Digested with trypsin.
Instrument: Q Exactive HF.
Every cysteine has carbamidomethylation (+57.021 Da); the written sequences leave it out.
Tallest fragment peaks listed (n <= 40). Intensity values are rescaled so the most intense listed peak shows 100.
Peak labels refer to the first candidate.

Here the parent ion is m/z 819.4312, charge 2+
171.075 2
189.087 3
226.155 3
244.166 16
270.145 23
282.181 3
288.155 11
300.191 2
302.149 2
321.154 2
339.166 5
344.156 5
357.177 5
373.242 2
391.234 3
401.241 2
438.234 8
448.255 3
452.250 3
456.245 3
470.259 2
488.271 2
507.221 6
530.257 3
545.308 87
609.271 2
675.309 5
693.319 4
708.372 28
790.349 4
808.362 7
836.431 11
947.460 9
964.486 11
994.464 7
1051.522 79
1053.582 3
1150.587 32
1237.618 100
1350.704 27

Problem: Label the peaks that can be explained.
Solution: y2 = 244.166, y3 = 391.234, y4 = 448.255, y5 = 545.308, y6 = 708.372, y7 = 836.431, y8 = 964.486, y9 = 1051.522, y10 = 1150.587, y11 = 1237.618, y12 = 1350.704, b2 = 189.087, b3 = 288.155, b4 = 401.241, b5 = 488.271, y2-H2O = 226.155, y8-NH3 = 947.460, b2-H2O = 171.075, b3-H2O = 270.145, b5-H2O = 470.259, a4 = 373.242, internal-SVI-H2O = 282.181, internal-SVI = 300.191, internal-PGF = 302.149, internal-SQQ = 344.156, internal-SQQY = 507.221

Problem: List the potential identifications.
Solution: {"TSVISVSQQYPGFPK": "99%"}

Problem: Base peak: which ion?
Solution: The peak at m/z 1237.618 belongs to y11, i.e. the last 11 residues (SVSQQYPGFPK), charge 1+.